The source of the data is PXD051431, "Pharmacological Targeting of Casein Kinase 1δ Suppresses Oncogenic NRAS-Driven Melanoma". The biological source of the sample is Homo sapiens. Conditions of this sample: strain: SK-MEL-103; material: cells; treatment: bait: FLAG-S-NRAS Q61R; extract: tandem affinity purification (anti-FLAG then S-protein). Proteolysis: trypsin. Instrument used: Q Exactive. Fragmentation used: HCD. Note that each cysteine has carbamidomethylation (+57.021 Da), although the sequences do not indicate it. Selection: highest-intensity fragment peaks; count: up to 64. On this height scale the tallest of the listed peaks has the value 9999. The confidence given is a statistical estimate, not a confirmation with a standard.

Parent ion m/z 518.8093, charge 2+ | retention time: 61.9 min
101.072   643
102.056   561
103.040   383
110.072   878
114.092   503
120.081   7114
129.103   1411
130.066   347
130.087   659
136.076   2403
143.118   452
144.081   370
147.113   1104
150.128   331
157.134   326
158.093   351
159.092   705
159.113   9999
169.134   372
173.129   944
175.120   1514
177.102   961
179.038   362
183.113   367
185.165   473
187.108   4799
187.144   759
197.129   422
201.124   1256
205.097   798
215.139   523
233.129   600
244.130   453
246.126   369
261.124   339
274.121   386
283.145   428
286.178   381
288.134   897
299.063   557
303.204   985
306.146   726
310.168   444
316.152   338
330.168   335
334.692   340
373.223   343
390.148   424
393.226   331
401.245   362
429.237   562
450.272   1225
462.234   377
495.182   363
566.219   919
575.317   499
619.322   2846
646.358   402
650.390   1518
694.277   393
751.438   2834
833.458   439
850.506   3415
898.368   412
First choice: SVVTSIFGVK (firm)
Calculated monoisotopic mass: 1035.5964 Da | Precursor mass error: +7.3 ppm | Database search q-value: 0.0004 | Precursor neutral mass: 1035.604 Da
Peak identities:
mz,ion
120.081,imm F
129.103,y1-H2O
130.087,y1-NH3
147.113,y1
159.113,a2
173.129,int. VT-CO
183.113,int. VT-H2O
187.108,b2
201.124,int. VT
286.178,b3
303.204,y3
450.272,y4
650.390,y6
751.438,y7
850.506,y8
Probable second peptide in the scan: GFTIPEAFR (2+), giving y1 175.120, b2 205.097, b3 306.146, y3 393.226, y5 619.322, y7 833.458